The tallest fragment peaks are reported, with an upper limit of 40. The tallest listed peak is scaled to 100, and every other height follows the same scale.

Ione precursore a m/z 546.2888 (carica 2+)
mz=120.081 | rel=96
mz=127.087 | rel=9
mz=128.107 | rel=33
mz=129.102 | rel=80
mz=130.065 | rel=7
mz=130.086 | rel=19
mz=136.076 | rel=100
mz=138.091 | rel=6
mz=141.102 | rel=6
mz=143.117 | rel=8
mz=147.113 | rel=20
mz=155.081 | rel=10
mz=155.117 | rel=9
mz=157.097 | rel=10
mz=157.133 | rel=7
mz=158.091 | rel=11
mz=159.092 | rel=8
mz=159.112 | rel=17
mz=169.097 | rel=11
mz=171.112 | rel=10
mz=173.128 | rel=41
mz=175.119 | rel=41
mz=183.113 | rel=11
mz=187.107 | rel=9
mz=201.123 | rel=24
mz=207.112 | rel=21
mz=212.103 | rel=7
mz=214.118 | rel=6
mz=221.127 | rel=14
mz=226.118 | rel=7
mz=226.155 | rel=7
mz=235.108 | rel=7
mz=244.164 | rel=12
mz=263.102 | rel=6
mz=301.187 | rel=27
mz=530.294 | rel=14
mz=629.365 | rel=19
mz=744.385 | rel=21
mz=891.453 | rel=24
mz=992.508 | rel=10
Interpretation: VTFDVTQGPK
Estimated probability: 99%
Alternatives: nothing close
Formula: C49H78N12O16
Calculated mass: 1090.5659 Da
Precursor mass error: -2.6 ppm
Share of listed intensity explained: 57%
Bonds covered: 8 of 9
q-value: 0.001
Measured neutral mass: 1090.563 Da
Explained peaks:
- 120.081: Imm-F
- 127.087: int(GP-28)
- 129.102: y1-18
- 130.086: y1-17
- 147.113: y1
- 155.081: int(GP)
- 173.128: a2
- 183.113: b2-18
- 201.123: b2
- 226.155: y2-18
- 235.108: int(FD-28)
- 244.164: y2
- 263.102: int(FD)
- 301.187: y3
- 530.294: y5
- 629.365: y6
- 744.385: y7
- 891.453: y8
- 992.508: y9

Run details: Sample details: organism: polyphosphate accumulating organism enrichment (Ca. Accumulibacter, Dechloromonas); material: extracellular polymeric substances of enrichment biomass; treatment: 13C-acetate labelling; medium: mineral medium with acetate and yeast extract; setting: anaerobic-aerobic sequencing batch reactor, end of aerobic phase; extract: alkaline EPS extraction (0.1 M NaOH, 80 °C). The protein sample was treated with trypsin for digestion. The instrument in this experiment was Q Exactive; ions were fragmented by HCD.